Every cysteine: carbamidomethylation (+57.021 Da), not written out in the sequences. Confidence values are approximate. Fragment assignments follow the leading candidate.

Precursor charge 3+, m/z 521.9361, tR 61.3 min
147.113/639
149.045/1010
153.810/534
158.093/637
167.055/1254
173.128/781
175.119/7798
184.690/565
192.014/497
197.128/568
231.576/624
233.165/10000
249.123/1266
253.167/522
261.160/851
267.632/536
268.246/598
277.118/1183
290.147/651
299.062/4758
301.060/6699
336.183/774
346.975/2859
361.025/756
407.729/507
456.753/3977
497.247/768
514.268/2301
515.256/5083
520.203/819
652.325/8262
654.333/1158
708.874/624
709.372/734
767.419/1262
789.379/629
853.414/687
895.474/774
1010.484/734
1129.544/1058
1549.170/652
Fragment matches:
y1-NH3	158.09
y1	175.12
a2	233.17
y4-H2O++	249.12
b2	261.16
internal FE	277.12
y2	290.15
y5++	336.18
y7++	456.75
y4-H2O	497.25
y8++	514.27
y4	515.26
internal FEDQ	520.20
y10++	652.33
y5-NH3	654.33
y11++	708.87
y11++ M+1	709.37
y6-NH3	767.42
y7-NH3	895.47
Candidates, best first:
  FIFEDQIRPQDR 99%
Modifications: none; Chemical formula: C70H106N20O21; Precursor mass error: +1.5 ppm; Cleavages seen: 8 of 11; From protein: Band 3 anion transport protein (SLC4A1, P02730); Order taken from the database: F3-E4, Q6-I7, P9-Q10

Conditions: Sampled organism(s): Homo sapiens. The digestion used trypsin. Spectra from Q Exactive, fragmentation method HCD.